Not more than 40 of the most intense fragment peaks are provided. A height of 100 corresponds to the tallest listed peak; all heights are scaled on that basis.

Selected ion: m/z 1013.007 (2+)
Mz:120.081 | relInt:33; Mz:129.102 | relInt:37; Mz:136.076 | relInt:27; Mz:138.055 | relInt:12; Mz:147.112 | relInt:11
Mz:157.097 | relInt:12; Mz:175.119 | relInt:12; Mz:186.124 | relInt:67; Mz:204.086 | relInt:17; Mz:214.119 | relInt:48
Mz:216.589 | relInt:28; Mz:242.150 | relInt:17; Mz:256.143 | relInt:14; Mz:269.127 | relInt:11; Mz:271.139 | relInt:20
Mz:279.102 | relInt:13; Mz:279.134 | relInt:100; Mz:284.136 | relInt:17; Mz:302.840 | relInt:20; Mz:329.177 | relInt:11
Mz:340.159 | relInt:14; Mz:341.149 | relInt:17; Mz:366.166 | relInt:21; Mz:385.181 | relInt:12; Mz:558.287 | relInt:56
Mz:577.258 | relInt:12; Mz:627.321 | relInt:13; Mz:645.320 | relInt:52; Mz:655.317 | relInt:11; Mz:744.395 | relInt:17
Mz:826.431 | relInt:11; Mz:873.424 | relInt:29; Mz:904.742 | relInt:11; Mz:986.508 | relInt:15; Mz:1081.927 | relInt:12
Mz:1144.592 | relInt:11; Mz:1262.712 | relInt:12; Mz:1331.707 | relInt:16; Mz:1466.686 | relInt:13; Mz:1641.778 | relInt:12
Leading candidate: NVGNPWGSNIIEVSPENAK (very high, 99%)
Mods: none
Calculated mass: 2023.9963 Da
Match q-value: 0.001
Marked peaks: 186.124 is a2, 558.287 is y5, 645.320 is y6, 214.119 is b2, 129.102 is y1-H2O, 873.424 is y8, 271.139 is b3, 744.395 is y7, 986.508 is y9, 385.181 is b4, 147.112 is y1, 655.317 is internal PWGSNI

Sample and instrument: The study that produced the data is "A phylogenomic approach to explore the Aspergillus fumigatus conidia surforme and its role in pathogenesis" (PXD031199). Recorded for this sample: material: conidial surface peptides (trypsin shaving); medium: potato dextrose agar. Enzyme used for proteolysis: trypsin. The mass spectrometer used for acquisition was Q Exactive HF.